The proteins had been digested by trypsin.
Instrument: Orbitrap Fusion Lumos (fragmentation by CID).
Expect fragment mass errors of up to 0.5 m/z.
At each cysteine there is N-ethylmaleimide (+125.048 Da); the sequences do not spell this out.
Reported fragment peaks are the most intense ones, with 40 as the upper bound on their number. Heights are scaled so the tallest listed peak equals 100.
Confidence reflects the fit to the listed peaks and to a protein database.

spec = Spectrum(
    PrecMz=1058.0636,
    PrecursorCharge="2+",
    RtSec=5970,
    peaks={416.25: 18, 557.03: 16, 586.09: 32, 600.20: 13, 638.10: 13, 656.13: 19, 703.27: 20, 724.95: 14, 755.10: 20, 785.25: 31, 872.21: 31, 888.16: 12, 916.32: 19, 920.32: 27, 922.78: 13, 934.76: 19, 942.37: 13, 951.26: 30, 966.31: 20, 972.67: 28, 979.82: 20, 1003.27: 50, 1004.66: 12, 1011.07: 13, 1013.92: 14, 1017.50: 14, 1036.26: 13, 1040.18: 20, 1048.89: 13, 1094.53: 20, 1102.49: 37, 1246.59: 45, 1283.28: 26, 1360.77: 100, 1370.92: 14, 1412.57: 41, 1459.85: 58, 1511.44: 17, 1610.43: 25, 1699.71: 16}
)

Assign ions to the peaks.
m/z 416.25: y_4
m/z 600.20: y_6
m/z 785.25: y_8
m/z 872.21: y_9
m/z 1003.27: y_10
m/z 1102.49: y_11
m/z 1246.59: y_13
m/z 1360.77: y_14
m/z 1459.85: y_15
m/z 557.03: b_6
m/z 656.13: b_7
m/z 755.10: b_8
m/z 1699.71: b_18
m/z 638.10: b_7-18
m/z 1094.53: b_12-18
m/z 1048.89: parent-18^2

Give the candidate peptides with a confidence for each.
* AVVDGDVVNGSVMSGQIAGLVK (prob. 99%)

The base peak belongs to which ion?
m/z 1360.77 is identified as y_14, representing the last 14 residues (NGSVMSGQIAGLVK), charge 1+.

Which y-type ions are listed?
y4, y6, y8, y9, y10, y11, y13, y14 and y15.

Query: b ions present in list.
b6, b7, b8 and b18.

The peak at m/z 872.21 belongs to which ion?
m/z 872.21 = y_9; the last 9 residues (SGQIAGLVK), charge 1+.